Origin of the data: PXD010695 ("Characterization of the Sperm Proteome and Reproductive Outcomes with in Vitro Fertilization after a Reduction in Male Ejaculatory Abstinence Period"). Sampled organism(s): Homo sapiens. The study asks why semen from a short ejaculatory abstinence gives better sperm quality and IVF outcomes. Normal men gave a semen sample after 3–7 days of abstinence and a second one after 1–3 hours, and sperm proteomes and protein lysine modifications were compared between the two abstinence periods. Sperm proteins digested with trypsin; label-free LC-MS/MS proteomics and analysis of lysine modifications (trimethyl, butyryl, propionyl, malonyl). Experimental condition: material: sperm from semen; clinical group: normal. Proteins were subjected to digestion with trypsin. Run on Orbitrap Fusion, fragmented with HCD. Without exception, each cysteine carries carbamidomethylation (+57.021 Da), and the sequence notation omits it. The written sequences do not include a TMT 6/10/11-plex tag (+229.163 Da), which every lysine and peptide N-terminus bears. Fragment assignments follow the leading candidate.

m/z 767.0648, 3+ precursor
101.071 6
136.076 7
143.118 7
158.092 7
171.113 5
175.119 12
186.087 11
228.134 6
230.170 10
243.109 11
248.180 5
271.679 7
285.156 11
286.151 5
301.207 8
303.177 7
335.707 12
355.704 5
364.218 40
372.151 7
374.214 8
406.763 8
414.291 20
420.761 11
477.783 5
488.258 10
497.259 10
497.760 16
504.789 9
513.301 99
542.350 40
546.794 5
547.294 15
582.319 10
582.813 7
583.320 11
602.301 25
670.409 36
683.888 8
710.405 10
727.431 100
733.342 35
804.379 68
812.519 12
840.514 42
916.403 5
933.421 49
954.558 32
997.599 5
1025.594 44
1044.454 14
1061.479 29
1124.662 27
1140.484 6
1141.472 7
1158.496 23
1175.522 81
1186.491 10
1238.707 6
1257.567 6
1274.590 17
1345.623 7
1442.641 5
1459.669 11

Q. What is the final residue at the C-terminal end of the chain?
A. Arginine, R.

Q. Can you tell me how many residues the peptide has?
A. Its length is 19 residues.

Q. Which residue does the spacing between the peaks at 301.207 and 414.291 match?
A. gap=113.084; residue=leucine or isoleucine (L/I); residue mass=113.084

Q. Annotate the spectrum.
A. 175.119 y_1 | 303.177 y_2 | 374.214 y_3 | 488.258 y_4 | 602.301 y_5 | 733.342 y_6 | 804.379 y_7 | 933.421 y_8 | 1061.479 y_9 | 1175.522 y_10 | 1274.590 y_11 | 1345.623 y_12 | 1459.669 y_13 | 301.207 b_1 | 414.291 b_2 | 542.350 b_3 | 670.409 b_4 | 727.431 b_5 | 840.514 b_6 | 954.558 b_7 | 1025.594 b_8 | 1124.662 b_9 | 1238.707 b_10 | 158.092 y_1-NH3 | 286.151 y_2-NH3 | 1044.454 y_9-NH3 | 1158.496 y_10-NH3 | 1257.567 y_11-NH3 | 1442.641 y_13-NH3 | 710.405 b_5-NH3 | 812.519 a_6 | 997.599 a_8 | 143.118 internal GI-CO | 171.113 internal GI | 186.087 internal QG | 228.134 internal IN | 243.109 internal NQ | 285.156 internal GIN | 372.151 internal NQE | 101.071 Imm-Q | 230.170 tag ion

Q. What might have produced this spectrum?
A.
  AIQQGINAVNQEAMNNAQR | confident

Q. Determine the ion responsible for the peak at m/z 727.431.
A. At m/z 727.431: b_5, corresponding to the first 5 residues (AIQQG), charge 1+.

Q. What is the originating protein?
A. Long-chain-fatty-acid--CoA ligase ACSBG2 (ACSBG2, Q5FVE4), residues 606 to 624.

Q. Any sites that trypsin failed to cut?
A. None were missed.